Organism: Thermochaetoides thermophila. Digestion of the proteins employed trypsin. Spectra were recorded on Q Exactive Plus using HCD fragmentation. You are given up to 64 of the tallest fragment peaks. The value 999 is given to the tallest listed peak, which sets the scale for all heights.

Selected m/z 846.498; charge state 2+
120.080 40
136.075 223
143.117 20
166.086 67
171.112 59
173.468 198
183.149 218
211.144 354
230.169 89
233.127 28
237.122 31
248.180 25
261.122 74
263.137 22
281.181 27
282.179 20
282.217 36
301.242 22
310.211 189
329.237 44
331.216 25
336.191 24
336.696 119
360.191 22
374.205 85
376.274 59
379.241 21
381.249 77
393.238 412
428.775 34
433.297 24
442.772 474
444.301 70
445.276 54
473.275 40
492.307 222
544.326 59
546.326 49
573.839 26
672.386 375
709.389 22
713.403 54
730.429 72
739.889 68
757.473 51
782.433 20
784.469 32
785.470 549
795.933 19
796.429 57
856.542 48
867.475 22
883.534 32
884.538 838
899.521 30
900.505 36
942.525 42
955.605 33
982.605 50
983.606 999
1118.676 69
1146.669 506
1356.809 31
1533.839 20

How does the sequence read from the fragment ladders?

The precursor is at m/z 846.498, its charge is 2+, and its neutral mass is 1690.981 Da.

For the y series, read from the C-terminus and start from water plus a proton (19.018):
y1 166.086: +147.068 = F
y2 237.122: +71.036 = A
y3 336.191: +99.069 = V
y5 546.326: +210.135 = a mass that would fit L/I + P
y6 709.389: +163.063 = Y
MH+ minus the last y ion: 982.60 = a gap (residues unknown)

Here is the b series, read from the N-terminus and starting from a proton (1.007):
b1 329.237: +328.230 = V with the terminal +229.16
b3 544.326: +215.089 = a mass that would fit N + T, or Q + S
b4 672.386: +128.060 = Q
b5 785.470: +113.084 = L/I
b6 884.538: +99.068 = V
b7 983.606: +99.068 = V
b8 1146.669: +163.063 = Y
b10 1356.809: +210.140 = a mass that would fit L/I + P
Subtracting water and the last b ion from MH+: 317.17 = a gap (residues unknown)

Sequence with mass gaps: (+229.16)-V[215.089 Da]QLVVY[210.140 Da]VAF. L = Leu or Ile.

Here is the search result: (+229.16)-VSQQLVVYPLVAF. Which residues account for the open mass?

The gap of 215.089 is SQ, calculated 215.091.
The gap of 210.140 is PL, calculated 210.137.
The peptide's calculated mass is 1690.986 Da.

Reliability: near certain
Peak annotations:
mz,ion
166.086,y1
237.122,y2
336.191,y3
546.326,y5
709.389,y6
329.237,b1
544.326,b3
672.386,b4
785.470,b5
884.538,b6
983.606,b7
1146.669,b8
1356.809,b10
301.242,a1
757.473,a5
856.542,a6
955.605,a7
1118.676,a8
143.117,VA-CO internal
171.112,VA internal
183.149,PL-CO internal
211.144,PL internal
233.127,YP-CO internal
261.122,YP internal
263.137,VY internal
310.211,PLV internal
360.191,VYP internal
374.205,YPL internal
381.249,PLVA internal
473.275,VYPL internal
120.080,imm. F
136.075,imm. Y
230.169,cleaved tag